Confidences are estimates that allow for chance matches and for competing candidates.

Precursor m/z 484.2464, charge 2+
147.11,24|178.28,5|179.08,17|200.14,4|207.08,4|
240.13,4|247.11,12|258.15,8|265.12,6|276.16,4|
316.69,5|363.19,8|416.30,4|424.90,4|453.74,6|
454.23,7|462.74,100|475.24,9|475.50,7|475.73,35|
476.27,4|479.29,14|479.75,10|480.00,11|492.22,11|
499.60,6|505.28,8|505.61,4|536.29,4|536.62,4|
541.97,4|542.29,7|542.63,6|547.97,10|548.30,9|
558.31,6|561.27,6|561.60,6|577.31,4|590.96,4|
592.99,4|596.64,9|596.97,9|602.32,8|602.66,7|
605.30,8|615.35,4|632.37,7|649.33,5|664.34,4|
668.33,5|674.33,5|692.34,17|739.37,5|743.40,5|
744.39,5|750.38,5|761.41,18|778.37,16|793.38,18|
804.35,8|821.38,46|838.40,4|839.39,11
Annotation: 147.11 y1+, 276.16 y2+, 363.19 y3+, 476.27 y4+, 632.37 y5+, 316.69 y5++, 761.41 y6+, 207.08 b1+, 492.22 b3+, 605.30 b4+, 692.34 b5+, 821.38 b6+, 258.15 y2-H2O+, 615.35 y5-NH3+, 743.40 y6-H2O+, 744.39 y6-NH3+, 674.33 b5-H2O+, 804.35 b6-NH3+, 179.08 a1+, 577.31 a4+, 664.34 a5+, 793.38 a6+, 475.24 p-H2O++, 475.73 p-NH3++
Possible sequences:
* [Carbamyl]-YERISEK (prob. 85%)
Mods: carbamylation on the N-terminus; Elemental formula: C41H66N12O15; Calculated mass: 966.4771 Da; Precursor error: +1.2 ppm; Intensity explained: 43%; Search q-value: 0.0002

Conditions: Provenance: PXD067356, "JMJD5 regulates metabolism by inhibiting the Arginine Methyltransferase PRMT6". Species listed for the study: Homo sapiens and Mus musculus. PAC digest on HILIC beads (KingFisher) with trypsin; nanoLC on 25 cm Aurora C18 column, 70 min gradient; Orbitrap Fusion Lumos, DIA mode (45 windows). Experimental condition: genotype: JMJD5 wild type. The protein sample was treated with trypsin for digestion. MS/MS on Orbitrap Fusion Lumos, fragmentation by HCD.